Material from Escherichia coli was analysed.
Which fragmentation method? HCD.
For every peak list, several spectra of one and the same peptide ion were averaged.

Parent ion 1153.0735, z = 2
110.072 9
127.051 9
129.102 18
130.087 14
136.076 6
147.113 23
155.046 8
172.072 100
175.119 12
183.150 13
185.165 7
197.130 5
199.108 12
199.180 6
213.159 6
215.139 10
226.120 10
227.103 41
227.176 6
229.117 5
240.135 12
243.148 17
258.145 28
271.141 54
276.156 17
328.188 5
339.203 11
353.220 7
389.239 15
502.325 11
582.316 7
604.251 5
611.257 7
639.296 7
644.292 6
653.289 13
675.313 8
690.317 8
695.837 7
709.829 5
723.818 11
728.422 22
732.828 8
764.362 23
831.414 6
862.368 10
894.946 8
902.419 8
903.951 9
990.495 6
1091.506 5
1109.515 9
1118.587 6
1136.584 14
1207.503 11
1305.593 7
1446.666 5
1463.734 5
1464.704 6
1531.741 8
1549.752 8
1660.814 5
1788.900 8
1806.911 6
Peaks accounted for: 147.11 [y1 +K] | 276.16 [y2 +E] | 389.24 [y3 +L] | 502.33 [y4 +L] | 728.42 [y6 +PE] | 1806.91 [y16] | 903.95 [y16^2+] | 172.07 [b2 +GN] | 271.14 [b3 +V] | 862.37 [b8] | 1207.50 [b11 +MVD] | 129.10 [y1-H2O] | 130.09 [y1-NH3] | 258.15 [y2-H2O] | 1788.90 [y16-H2O] | 894.95 [y16-H2O^2+] | 155.05 [b2-NH3] | 243.15 [a3] | 185.17 [int. VI-CO] | 199.11 [int. PE-CO] | 199.18 [int. LL-CO] | 213.16 [int. VI] | 227.10 [int. PE] | 227.18 [int. LL] | 229.12 [int. ID] | 328.19 [int. VID] | 582.32 [int. PELLE]
Match: GNVIDPLDMVDGISLPELLEK and a potassium ion in place of a proton (+37.956 Da), position not fixed by the fragments, secure, 99%